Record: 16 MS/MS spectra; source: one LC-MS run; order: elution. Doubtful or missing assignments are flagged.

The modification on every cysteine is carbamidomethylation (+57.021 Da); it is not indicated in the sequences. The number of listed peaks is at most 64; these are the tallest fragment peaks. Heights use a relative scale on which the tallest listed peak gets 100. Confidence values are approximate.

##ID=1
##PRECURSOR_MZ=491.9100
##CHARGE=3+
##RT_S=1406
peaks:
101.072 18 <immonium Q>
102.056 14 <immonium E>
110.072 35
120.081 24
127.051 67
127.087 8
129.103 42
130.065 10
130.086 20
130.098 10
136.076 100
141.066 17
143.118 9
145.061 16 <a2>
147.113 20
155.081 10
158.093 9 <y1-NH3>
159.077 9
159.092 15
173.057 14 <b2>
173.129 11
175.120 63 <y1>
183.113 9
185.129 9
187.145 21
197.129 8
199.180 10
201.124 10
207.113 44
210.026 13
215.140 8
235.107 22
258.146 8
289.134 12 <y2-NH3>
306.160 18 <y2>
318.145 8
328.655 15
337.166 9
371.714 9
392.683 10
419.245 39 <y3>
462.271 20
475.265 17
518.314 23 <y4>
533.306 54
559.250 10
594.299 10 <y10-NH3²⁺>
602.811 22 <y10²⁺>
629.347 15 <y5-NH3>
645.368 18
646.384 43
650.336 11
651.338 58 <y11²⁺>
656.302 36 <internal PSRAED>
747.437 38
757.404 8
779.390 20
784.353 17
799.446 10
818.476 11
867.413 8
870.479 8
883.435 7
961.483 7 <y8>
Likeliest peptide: GDPSRAEDQVLMR
Match confidence: 99%
Next best: none found
Calculated monoisotopic mass: 1472.7042 Da; Mass error: +2.7 ppm; Organism: Homo sapiens

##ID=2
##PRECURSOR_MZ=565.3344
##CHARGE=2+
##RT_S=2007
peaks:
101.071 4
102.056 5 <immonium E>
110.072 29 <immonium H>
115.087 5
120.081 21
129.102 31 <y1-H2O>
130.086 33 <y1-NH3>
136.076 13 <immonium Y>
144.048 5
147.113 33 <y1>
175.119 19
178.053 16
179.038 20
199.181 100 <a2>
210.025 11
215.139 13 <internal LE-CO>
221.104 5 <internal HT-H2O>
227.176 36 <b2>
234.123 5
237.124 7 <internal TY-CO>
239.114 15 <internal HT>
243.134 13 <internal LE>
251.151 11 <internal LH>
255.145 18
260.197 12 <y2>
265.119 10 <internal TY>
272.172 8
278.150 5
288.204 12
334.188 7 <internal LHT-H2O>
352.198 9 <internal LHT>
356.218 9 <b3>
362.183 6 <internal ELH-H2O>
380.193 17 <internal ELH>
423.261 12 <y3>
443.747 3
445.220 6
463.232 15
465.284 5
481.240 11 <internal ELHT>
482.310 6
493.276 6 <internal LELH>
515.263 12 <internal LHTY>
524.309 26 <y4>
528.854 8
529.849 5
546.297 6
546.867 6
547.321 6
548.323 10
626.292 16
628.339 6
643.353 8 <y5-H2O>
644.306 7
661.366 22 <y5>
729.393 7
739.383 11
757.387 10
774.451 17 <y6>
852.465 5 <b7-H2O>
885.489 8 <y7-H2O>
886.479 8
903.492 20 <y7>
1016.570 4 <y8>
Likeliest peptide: LLELHTYLK
Match confidence: 99%
Next best: none found
Calculated monoisotopic mass: 1128.6543 Da; Mass error: -0.0 ppm; Organism: Homo sapiens

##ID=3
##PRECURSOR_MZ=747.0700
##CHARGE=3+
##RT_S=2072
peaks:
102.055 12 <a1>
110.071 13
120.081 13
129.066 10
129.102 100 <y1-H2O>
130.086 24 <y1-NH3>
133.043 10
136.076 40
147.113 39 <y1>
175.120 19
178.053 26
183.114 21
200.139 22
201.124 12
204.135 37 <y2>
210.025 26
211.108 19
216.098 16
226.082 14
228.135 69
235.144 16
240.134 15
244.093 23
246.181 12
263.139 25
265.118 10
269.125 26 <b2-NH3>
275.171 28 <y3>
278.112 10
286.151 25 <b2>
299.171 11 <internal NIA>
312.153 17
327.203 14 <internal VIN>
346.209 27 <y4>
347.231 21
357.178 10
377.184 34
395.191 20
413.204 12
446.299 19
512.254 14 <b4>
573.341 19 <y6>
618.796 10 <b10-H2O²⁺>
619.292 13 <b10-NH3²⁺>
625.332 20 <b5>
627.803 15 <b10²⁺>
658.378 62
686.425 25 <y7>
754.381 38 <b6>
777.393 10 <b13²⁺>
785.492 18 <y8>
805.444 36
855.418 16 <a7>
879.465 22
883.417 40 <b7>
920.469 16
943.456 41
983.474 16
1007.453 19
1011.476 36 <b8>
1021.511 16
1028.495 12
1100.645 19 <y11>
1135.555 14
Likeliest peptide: ERPELEEQKDSLVINIAAGK
Match confidence: 99%
Next best: none found
Calculated monoisotopic mass: 2238.1856 Da; Mass error: +1.2 ppm; Organism: Homo sapiens
Probable second peptide in the scan: LNENTDFPDVTVK, charge 2, m/z 746.37; its peaks: b2 228.135, y2 246.181, y3 347.231, b3 357.178, y4 446.299, y6 658.378, y7 805.444, y8 920.469

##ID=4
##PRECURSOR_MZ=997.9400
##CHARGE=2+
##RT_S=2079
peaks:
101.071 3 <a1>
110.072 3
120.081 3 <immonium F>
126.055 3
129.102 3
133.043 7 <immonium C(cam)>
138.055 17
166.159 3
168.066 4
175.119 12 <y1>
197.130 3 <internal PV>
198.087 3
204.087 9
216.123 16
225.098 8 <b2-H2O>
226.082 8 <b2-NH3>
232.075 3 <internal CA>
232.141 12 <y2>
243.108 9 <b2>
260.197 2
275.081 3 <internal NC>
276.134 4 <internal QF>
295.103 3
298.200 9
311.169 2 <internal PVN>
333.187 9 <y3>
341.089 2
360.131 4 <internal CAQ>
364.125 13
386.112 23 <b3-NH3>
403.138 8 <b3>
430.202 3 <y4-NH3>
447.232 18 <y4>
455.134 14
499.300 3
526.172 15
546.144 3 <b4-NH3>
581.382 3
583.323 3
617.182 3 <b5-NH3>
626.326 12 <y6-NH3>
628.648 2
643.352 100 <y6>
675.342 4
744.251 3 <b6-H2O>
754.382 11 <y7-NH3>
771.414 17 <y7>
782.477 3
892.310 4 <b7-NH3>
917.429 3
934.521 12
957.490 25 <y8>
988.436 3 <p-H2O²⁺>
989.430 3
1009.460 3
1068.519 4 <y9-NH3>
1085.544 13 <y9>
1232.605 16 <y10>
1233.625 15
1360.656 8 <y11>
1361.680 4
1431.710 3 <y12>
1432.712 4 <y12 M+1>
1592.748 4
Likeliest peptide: QNCCAQFQWQPVNTGR at M+1
Match confidence: 90%
Next best: none found
Calculated monoisotopic mass: 1992.8683 Da; Organism: Homo sapiens

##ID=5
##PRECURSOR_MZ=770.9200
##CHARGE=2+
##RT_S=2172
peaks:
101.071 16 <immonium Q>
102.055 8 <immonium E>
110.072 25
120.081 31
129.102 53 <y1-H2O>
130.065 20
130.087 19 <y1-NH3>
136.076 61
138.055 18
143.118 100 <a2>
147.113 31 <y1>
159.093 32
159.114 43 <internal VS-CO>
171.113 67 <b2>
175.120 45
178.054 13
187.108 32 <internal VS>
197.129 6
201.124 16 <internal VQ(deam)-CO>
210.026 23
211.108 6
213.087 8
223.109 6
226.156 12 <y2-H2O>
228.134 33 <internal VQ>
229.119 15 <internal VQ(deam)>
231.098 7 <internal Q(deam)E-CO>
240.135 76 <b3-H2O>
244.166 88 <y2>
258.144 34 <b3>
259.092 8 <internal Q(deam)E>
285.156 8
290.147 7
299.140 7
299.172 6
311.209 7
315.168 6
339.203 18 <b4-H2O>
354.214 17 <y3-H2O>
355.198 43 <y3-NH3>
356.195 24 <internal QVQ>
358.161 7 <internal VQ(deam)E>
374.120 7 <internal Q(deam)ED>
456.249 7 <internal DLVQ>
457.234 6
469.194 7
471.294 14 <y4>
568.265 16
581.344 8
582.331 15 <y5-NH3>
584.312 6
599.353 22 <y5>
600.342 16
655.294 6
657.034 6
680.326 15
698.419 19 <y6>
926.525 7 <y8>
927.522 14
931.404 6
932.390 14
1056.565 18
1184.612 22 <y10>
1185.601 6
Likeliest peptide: AVSVQ(deam)EDLVQVQPK
Match confidence: 70%
Next best: AVSVQEDLVQVQPK at M+1 - 15%
Either deamidation, or the instrument picked a heavier isotope.
Organism: Homo sapiens

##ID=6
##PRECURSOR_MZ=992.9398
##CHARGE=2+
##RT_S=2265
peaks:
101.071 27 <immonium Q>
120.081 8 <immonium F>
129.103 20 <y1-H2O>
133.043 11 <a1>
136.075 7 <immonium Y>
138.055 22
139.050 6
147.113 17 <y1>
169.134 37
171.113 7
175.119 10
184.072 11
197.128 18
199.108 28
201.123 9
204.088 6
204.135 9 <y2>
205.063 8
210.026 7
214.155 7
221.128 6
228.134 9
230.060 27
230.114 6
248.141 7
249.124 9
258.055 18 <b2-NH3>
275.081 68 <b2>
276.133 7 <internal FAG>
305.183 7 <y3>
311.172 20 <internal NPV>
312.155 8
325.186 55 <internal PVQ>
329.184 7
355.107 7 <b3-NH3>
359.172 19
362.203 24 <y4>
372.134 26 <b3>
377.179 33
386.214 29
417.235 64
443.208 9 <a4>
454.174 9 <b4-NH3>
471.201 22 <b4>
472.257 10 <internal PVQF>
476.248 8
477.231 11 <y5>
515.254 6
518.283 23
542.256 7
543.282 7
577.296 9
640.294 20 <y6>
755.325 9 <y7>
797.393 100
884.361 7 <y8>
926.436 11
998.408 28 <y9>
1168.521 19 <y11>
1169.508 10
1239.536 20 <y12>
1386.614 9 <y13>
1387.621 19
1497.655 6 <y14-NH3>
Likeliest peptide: CNPVQFAGINEDYDGTGK
Match confidence: 99%
Next best: none found
Calculated monoisotopic mass: 1983.8633 Da; Mass error: +0.9 ppm; Organism: Homo sapiens

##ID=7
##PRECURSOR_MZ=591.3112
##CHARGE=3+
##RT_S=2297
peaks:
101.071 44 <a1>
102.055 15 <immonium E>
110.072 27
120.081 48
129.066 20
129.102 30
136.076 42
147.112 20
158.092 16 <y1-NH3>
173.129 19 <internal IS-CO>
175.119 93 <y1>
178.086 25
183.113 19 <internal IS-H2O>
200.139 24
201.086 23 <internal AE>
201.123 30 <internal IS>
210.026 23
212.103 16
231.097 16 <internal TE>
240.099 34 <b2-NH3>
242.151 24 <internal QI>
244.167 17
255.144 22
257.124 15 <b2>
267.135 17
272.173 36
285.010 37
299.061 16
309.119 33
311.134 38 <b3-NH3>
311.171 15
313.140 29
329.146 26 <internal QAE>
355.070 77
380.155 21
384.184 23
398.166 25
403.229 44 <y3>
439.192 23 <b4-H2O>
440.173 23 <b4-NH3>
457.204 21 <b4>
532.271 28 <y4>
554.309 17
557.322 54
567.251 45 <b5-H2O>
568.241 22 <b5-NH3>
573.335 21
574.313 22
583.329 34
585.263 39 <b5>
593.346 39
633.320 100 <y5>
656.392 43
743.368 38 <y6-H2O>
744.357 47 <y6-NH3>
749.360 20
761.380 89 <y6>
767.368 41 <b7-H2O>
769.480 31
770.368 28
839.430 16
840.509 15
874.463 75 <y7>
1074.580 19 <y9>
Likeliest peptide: QQAEQISILQTEVER
Match confidence: 99%
Next best: none found
Calculated monoisotopic mass: 1770.9112 Da; Mass error: +0.3 ppm; Organism: Homo sapiens

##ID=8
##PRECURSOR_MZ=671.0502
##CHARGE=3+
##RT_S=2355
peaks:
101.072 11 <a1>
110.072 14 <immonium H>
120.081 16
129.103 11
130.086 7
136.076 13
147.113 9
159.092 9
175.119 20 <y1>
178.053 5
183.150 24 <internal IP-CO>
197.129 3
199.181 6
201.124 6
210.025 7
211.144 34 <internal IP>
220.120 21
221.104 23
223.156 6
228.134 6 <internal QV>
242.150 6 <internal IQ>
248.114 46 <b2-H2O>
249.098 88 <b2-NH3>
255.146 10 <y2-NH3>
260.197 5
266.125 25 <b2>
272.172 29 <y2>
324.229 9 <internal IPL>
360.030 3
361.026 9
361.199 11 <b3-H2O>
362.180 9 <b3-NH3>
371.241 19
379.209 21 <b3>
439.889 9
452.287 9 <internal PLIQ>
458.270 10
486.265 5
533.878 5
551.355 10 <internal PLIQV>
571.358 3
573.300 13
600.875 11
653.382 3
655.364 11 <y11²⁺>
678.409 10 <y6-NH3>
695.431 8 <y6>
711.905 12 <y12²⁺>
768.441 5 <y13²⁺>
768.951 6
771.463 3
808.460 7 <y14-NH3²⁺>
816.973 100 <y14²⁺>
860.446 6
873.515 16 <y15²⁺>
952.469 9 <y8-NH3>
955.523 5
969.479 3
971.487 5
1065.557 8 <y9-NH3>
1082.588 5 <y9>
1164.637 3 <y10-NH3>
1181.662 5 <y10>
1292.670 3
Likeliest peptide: QHIPLIQVICNPGLRPR
Match confidence: 99%
Next best: none found
Calculated monoisotopic mass: 2010.1309 Da; Mass error: -1.1 ppm; Organism: Homo sapiens

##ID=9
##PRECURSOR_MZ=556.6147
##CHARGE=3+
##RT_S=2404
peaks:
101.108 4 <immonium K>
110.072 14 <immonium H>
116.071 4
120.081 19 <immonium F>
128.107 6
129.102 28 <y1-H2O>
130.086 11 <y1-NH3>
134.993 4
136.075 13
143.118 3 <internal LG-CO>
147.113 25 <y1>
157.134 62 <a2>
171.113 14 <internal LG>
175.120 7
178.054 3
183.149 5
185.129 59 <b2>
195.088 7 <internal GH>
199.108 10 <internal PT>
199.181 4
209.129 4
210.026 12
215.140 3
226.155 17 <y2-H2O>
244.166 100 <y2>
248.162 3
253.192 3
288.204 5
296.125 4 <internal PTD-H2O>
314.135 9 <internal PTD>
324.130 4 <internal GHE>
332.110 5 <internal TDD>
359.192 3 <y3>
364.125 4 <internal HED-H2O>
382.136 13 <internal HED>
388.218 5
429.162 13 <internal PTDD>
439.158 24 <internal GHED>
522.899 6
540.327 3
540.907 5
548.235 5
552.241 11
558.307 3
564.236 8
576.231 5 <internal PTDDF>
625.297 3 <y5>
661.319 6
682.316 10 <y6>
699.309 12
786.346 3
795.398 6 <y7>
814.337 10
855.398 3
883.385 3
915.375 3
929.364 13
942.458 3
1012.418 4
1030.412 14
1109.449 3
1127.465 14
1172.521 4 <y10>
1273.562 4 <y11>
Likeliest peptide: ALLPTDDFLGHEDPK
Match confidence: 99%
Next best: none found
Calculated monoisotopic mass: 1666.8203 Da; Mass error: +1.2 ppm; Organism: Homo sapiens

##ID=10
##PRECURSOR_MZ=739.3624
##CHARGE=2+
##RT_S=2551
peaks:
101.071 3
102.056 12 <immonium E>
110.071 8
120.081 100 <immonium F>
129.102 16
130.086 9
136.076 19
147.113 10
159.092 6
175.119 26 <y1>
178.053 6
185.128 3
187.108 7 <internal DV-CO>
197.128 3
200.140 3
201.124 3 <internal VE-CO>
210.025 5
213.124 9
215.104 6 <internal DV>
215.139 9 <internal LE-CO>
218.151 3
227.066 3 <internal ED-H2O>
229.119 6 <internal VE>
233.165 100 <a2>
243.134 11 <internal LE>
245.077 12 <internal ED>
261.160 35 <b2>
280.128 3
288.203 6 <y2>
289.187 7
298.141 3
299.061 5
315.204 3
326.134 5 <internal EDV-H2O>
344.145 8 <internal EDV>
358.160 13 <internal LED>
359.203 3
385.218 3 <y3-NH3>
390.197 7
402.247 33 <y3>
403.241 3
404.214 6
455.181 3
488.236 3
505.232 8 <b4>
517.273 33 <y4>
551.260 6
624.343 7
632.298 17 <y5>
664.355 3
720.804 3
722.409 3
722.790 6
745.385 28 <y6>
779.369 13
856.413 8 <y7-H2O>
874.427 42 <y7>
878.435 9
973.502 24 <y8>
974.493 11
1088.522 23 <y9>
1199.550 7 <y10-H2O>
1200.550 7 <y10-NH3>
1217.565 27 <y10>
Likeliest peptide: FLEDVELDDNIR
Match confidence: 99%
Next best: none found
Calculated monoisotopic mass: 1476.7096 Da; Mass error: +0.4 ppm; Organism: Homo sapiens

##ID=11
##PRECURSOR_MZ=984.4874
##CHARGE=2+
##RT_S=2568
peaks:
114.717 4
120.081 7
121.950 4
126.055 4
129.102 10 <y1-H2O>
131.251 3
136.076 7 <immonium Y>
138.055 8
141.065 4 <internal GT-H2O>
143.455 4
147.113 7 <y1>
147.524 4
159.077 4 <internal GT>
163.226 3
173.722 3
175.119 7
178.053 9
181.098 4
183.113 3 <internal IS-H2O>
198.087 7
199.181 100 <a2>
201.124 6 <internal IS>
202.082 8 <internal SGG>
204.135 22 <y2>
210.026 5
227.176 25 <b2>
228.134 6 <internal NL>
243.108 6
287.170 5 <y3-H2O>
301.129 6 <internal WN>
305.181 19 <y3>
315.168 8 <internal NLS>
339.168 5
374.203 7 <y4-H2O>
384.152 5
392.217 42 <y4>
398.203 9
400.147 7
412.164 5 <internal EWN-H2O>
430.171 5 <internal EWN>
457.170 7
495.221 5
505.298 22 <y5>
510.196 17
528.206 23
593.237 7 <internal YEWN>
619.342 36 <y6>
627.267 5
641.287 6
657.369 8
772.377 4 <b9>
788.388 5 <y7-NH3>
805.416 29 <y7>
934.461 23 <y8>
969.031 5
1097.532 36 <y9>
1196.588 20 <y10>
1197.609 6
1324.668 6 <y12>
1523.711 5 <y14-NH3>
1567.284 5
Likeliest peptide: LISGGTDGAVYEWNLSTGK
Match confidence: 99%
Next best: none found
Calculated monoisotopic mass: 1966.9636 Da; Mass error: -1.7 ppm; Organism: Homo sapiens

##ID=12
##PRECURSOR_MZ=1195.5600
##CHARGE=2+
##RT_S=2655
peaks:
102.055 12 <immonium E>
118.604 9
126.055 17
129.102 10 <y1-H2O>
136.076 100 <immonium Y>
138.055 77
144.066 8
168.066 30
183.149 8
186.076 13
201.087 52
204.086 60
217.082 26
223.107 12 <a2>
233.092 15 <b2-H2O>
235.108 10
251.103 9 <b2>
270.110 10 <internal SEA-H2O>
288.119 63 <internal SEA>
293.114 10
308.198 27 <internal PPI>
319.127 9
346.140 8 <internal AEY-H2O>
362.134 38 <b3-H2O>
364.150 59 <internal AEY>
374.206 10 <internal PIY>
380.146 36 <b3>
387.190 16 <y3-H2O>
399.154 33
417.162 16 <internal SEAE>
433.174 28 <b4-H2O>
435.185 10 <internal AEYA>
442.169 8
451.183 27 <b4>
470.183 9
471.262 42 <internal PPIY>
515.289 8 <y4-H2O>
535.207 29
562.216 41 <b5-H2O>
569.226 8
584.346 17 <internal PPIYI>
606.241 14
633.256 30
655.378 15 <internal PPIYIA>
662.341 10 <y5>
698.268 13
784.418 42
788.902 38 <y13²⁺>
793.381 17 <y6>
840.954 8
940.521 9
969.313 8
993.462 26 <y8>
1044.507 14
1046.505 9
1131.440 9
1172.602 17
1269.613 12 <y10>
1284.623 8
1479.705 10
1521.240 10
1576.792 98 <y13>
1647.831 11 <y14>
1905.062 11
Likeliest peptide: YSEAEYAPPIYIAEMEKEEK
Match confidence: 90%
Next best: none found
Calculated monoisotopic mass: 2389.1035 Da; Mass error: +0.8 ppm; Organism: Homo sapiens

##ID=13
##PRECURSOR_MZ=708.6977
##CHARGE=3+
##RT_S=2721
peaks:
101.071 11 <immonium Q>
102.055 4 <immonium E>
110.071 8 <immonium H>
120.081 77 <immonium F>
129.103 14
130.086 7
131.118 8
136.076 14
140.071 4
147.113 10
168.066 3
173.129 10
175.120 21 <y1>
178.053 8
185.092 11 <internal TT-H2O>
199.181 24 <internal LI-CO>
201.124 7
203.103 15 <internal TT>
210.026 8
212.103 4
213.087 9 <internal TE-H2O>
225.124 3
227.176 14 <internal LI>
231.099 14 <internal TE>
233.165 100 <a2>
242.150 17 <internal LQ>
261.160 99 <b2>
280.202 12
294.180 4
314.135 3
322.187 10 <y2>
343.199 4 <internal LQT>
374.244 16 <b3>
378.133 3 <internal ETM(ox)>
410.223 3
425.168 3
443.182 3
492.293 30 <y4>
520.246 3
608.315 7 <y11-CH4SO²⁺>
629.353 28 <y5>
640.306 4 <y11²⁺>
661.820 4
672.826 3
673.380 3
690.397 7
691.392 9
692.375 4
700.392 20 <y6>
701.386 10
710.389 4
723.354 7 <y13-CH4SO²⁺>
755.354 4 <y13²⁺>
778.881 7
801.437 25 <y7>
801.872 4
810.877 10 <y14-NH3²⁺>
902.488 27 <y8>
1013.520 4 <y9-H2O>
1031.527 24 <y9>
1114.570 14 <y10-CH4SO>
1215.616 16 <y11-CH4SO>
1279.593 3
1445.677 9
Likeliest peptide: FLILQTETM(ox)ETTAHGLFR
Match confidence: 99%
Next best: none found
Calculated monoisotopic mass: 2123.0721 Da; Mass error: -0.4 ppm; Organism: Homo sapiens

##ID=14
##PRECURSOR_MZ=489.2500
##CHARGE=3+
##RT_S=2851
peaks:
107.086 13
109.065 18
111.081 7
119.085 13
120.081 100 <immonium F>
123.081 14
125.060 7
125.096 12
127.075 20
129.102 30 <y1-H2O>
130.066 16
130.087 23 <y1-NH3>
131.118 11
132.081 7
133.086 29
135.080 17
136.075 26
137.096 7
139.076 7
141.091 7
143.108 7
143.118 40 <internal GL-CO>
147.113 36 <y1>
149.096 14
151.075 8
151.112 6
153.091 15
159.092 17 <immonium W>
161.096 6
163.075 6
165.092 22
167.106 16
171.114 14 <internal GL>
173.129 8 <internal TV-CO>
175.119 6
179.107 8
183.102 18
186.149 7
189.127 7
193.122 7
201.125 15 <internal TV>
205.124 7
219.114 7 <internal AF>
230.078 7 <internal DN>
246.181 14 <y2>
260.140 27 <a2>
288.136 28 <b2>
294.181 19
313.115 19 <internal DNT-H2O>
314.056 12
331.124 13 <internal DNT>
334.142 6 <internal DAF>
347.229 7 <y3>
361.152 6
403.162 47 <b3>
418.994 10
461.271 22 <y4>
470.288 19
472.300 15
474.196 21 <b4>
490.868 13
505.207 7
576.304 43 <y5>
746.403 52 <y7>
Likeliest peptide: TWDAFVGLDNTVK
Match confidence: 99%
Next best: none found
Calculated monoisotopic mass: 1464.7249 Da; Mass error: +2.2 ppm; Organism: Homo sapiens

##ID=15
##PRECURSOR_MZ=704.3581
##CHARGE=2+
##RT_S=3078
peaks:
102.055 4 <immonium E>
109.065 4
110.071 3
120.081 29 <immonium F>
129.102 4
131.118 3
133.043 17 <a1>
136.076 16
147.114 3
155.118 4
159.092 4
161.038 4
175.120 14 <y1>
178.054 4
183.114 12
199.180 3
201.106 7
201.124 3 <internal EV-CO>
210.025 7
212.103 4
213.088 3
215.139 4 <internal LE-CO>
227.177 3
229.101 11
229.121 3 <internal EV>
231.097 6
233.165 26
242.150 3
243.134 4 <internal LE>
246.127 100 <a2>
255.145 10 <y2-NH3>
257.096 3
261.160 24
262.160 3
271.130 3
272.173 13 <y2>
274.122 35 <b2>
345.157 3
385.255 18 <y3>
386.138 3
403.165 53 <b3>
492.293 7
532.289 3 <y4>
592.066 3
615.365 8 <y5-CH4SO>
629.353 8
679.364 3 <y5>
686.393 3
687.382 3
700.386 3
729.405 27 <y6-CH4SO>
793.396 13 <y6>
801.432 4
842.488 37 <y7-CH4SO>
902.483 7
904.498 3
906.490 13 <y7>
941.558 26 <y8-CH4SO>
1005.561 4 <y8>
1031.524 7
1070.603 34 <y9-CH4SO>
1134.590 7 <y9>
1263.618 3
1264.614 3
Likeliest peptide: CLEVLNFM(ox)LPR
Match confidence: 99%
Next best: none found
Calculated monoisotopic mass: 1406.7050 Da; Mass error: -2.4 ppm; Organism: Homo sapiens

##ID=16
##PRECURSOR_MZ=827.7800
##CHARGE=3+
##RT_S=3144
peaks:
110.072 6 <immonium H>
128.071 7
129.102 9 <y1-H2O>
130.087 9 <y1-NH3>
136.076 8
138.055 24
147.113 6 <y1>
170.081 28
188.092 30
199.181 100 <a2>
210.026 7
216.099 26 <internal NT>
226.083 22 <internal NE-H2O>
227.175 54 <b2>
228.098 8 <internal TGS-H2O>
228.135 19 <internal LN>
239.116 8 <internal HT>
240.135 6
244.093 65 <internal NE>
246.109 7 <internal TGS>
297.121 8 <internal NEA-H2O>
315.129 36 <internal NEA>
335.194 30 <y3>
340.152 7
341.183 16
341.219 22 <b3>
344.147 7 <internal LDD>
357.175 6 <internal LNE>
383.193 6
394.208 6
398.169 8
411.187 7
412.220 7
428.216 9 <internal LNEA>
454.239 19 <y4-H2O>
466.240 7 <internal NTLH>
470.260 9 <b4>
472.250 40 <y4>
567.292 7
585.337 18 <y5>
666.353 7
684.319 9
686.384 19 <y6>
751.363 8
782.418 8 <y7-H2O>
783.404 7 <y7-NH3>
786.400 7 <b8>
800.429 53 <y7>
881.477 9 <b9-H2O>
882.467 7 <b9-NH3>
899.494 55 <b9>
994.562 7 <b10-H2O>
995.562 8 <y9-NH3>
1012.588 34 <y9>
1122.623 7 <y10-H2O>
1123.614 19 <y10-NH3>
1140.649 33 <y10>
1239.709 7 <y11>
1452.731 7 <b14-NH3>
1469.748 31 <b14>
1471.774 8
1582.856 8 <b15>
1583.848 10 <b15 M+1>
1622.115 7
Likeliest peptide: LLNEATGSLLDDVQLVNTLHTSK
Match confidence: 99%
Next best: none found
Calculated monoisotopic mass: 2480.3122 Da; Mass error: +2.4 ppm; Organism: Homo sapiens

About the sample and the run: Sample from Homo sapiens. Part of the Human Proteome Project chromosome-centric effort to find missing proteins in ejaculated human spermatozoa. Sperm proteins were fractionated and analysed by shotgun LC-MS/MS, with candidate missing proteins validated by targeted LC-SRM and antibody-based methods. Sample details: material: ejaculated spermatozoa. The digesting enzyme was trypsin. Which fragmentation method? HCD.